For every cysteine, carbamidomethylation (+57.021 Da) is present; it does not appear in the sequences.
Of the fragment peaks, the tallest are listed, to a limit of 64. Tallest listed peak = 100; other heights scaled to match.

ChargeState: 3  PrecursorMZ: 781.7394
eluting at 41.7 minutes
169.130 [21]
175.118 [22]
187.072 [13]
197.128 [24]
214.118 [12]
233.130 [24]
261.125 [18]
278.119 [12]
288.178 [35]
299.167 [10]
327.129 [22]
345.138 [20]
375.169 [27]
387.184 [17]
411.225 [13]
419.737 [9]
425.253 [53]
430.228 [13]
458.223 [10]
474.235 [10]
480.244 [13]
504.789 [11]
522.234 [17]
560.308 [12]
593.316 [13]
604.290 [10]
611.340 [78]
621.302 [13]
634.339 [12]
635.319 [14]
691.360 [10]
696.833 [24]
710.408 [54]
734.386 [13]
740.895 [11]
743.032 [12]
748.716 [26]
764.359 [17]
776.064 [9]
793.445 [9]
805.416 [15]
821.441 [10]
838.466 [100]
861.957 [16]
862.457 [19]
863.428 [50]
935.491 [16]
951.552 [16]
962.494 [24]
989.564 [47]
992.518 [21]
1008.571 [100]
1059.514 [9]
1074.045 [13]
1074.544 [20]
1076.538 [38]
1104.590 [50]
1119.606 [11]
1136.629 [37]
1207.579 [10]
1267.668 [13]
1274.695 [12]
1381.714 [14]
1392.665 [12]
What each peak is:
- 175.118: y1 +R
- 611.340: y4 +WHL
- 710.408: y5 +V
- 838.466: y6 +Q
- 419.737: y6(2+)
- 951.552: y7 +I
- 1008.571: y8 +G
- 504.789: y8(2+)
- 1136.629: y9 +Q
- 1267.668: y10 +M
- 634.339: y10(2+)
- 1381.714: y11 +N
- 691.360: y11(2+)
- 740.895: y12(2+) +V
- 805.416: y13(2+) +E
- 861.957: y14(2+) +L
- 935.491: y15(2+) +F
- 992.518: y16(2+) +N
- 1074.045: y17(2+) +Y
- 748.716: y18(3+) +P
- 197.128: b2 +VP
- 474.235: b4 +YN
- 621.302: b5 +F
- 734.386: b6 +L
- 863.428: b7 +E
- 962.494: b8 +V
- 1076.538: b9 +N
- 1207.579: b10 +M
- 1392.665: b12 +QG
- 821.441: y6-NH3
- 411.225: y6-NH3(2+)
- 1119.606: y9-NH3
- 560.308: y9-NH3(2+)
- 1059.514: b9-NH3
- 776.064: p-NH3(3+)
- 214.118: int. VN
- 233.130: int. PY-CO
- 261.125: int. PY
- 522.234: int. PYNF
- 635.319: int. PYNFL
- 764.359: int. PYNFLE
- 862.457: y14(2+) 13C
- 1074.544: y17(2+) 13C
First choice: VPYNFLEVNMQGIQVWHLR - strong; else PVYNFLEVNMQGIQVWHLR - very weak
Modifications: none; Calculated mass: 2342.1994 Da; Precursor error: -1.3 ppm; Matched intensity: 69%; Cleavages seen: 16 of 18; From protein: Outer membrane protein Slp (slp, P37194); Protein positions: 129-147; Protein's organism: Escherichia coli; Observed mass: 2342.196 Da; Order not fixed by the main ion series: W16-L18
Likely also present: DATGIDPVSLIAFDK, 2+, precursor 781.41. Ions: b2 187.072, b4 345.138, b5 458.223, y4 480.244, y7 793.445, y9 989.564, y10 1104.590, y12 1274.695

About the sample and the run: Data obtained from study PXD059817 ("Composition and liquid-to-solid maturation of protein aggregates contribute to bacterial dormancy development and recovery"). Species of origin: Escherichia coli. Digestion: trypsin. Spectra from Q Exactive HF.